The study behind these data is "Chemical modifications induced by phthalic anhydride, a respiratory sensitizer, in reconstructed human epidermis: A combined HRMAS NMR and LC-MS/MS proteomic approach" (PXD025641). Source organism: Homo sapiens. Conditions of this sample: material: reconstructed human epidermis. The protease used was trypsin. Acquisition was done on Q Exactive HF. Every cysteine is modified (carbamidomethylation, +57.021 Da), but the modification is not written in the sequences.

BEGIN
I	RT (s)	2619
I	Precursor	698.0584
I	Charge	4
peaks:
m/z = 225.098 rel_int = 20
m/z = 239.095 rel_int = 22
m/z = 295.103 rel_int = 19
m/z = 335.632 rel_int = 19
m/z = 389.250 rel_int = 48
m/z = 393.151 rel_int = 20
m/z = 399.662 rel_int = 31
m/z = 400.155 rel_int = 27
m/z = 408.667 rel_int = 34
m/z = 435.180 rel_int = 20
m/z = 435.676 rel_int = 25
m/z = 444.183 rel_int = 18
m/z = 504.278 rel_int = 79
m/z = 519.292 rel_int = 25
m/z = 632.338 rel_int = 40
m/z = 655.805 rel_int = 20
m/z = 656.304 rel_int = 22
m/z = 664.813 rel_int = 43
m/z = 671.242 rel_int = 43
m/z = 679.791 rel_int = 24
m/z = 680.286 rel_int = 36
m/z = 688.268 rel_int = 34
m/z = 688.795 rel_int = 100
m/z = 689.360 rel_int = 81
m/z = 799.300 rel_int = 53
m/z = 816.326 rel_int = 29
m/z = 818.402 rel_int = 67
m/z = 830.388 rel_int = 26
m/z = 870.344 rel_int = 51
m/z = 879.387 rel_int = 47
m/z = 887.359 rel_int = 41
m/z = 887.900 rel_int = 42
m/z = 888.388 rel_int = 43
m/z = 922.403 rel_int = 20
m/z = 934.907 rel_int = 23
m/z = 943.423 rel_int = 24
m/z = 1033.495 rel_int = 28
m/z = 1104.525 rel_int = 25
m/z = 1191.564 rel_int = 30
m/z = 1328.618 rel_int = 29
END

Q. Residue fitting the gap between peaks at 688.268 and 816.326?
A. The distance between the peaks is 128.058, which fits the residue mass of glutamine (Q), 128.059.

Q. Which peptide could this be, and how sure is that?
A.
  QGSHYDQAQDSSR[+0.9840]HSASQEGQDTIR: highly likely

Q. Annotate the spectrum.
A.
389.250 → y3
504.278 → y4
632.338 → y5
689.360 → y6
818.402 → y7
1033.495 → y9
1104.525 → y10
1191.564 → y11
1328.618 → y12
664.813 → y12 2+
830.388 → y15 2+
887.900 → y16 2+
688.268 → b6
816.326 → b7
408.667 → b7 2+
887.359 → b8
444.183 → b8 2+
655.805 → y12-H2O 2+
656.304 → y12-NH3 2+
879.387 → y16-NH3 2+
943.423 → y17-NH3 2+
393.151 → b4-NH3
671.242 → b6-NH3
335.632 → b6-H2O 2+
799.300 → b7-NH3
399.662 → b7-H2O 2+
400.155 → b7-NH3 2+
870.344 → b8-NH3
435.180 → b8-H2O 2+
435.676 → b8-NH3 2+
225.098 → SH internal

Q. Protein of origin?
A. Filaggrin (FLG, P20930), residues 2115 to 2139.

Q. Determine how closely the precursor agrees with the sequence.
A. A theoretical m/z of 698.0581 puts the error at +0.4 ppm.

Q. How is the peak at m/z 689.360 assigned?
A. Ion y6 is the peak at m/z 689.360: the last 6 residues (GQDTIR), charge 1+.